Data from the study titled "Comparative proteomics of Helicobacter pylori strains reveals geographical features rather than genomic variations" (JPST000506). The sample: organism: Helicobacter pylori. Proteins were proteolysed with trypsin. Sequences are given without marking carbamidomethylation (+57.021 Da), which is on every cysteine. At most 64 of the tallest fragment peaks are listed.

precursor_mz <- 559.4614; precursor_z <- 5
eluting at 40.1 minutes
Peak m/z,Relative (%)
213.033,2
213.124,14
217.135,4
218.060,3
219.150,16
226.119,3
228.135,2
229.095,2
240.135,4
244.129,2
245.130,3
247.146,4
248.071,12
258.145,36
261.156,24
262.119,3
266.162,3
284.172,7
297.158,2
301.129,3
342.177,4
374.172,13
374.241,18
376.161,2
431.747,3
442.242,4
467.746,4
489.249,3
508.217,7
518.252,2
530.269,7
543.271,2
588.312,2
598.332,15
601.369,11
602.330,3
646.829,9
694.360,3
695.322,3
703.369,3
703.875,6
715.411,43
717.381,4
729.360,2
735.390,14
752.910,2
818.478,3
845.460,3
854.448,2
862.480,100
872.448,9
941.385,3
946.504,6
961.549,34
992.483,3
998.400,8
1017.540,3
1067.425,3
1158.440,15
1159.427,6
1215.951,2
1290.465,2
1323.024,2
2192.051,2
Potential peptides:
1. SCELNHAEGCMVLGSLYHHGVGTHK (firm, 99%)
PTMs: only the fixed ones | Chemical formula: C117H181N37O37S3 | Calculated mass: 2792.2581 Da | Explained intensity: 27% | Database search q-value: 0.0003 | Protein match: Beta-lactamase (hcpA, A5JG67) | Protein positions: 127-151
Assigned peaks:
* 258.145 = LGS internal
* 598.332 = y6
* 1158.440 = b10
* 735.390 = y7
* 248.071 = b2
* 872.448 = y8
* 646.829 = y12++
* 998.400 = b9
* 284.172 = y2
* 717.381 = y7-H2O
* 240.135 = LGS-H2O internal
* 442.242 = y4
* 266.162 = y2-H2O
* 941.385 = b8
* 703.369 = y13++
* 694.360 = y13-H2O++
* 752.910 = y14++